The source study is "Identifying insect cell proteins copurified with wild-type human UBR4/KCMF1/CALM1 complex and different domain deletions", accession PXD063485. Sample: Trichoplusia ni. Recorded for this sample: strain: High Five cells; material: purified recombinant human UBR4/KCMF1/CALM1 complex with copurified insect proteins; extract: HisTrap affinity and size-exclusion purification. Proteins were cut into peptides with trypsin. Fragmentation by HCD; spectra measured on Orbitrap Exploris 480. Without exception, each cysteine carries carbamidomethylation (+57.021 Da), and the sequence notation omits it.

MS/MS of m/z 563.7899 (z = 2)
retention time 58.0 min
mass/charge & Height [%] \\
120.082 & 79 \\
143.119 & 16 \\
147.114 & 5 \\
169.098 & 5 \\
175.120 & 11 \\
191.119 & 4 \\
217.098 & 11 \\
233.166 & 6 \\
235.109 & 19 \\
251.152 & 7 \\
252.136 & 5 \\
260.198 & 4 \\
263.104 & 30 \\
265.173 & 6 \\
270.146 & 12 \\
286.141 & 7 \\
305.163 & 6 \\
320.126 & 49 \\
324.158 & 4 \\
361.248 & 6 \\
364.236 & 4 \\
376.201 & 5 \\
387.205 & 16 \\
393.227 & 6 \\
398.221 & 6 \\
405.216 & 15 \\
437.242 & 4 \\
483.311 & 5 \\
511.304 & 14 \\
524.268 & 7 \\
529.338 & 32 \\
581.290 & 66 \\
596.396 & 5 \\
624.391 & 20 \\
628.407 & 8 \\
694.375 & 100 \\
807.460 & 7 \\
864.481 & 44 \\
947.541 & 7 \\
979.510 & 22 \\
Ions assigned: 175.12: y1; 393.23: y3; 524.27: y4; 581.29: y5; 694.38: y6; 807.46: y7; 864.48: y8; 979.51: y9; 263.10: b2; 320.13: b3; 305.16: y2-NH3; 376.20: y3-NH3; 235.11: a2; 286.14: internal DGI; 120.08: Imm-F
Top candidate: FDGILGMAFR - 0.99
Mods: none | Elemental formula: C52H79N13O13S | Theoretical neutral mass: 1125.5641 Da | Mass error: +1.0 ppm | Intensity explained: 67% | Backbone bonds with an ion: 8 of 9 | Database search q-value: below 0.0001 | From protein: Lysosomal aspartic protease (LOC113500335, A0A7E5W890) | Position in protein: 171-180 | Species: Trichoplusia ni | Order not shown by the fragments: A8-F9